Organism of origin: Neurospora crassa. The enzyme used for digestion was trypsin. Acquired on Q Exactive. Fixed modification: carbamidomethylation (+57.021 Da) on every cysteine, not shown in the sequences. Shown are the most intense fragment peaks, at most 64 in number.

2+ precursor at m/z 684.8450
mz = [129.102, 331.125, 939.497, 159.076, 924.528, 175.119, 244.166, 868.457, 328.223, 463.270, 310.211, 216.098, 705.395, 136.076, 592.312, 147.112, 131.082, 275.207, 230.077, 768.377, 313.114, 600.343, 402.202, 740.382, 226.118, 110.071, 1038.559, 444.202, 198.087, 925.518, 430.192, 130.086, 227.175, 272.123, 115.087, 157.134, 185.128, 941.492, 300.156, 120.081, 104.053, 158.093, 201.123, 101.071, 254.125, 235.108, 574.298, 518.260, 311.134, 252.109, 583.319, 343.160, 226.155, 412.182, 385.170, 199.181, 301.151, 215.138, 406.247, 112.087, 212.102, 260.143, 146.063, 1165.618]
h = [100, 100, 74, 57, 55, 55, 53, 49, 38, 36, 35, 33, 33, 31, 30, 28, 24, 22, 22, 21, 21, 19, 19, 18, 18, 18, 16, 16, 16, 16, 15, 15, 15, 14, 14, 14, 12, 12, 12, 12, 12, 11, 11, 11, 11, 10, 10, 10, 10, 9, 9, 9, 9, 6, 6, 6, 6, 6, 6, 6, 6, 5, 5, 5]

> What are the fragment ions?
[(147.112, "y1"), (275.207, "y2"), (406.247, "y3"), (463.270, "y4"), (592.312, "y5"), (705.395, "y6"), (868.457, "y7"), (939.497, "y8"), (1038.559, "y9"), (159.076, "b2"), (216.098, "b3"), (331.125, "b4"), (430.192, "b5"), (129.102, "y1-H2O"), (130.086, "y1-NH3"), (574.298, "y5-H2O"), (198.087, "b3-H2O"), (313.114, "b4-H2O"), (412.182, "b5-H2O"), (131.082, "a2"), (230.077, "int. GGD"), (235.108, "int. AY"), (260.143, "int. MK"), (272.123, "int. GDV"), (300.156, "int. LEG"), (343.160, "int. GDVA"), (104.053, "imm(M)"), (136.076, "imm(Y)")]

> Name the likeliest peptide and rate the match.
{"TGGDVAYLEGMKK": "very strong"}

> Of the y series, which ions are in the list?
y1, y2, y3, y4, y5, y6, y7, y8 and y9.

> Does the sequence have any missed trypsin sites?
Cleavage was missed after K12, for a total of 1.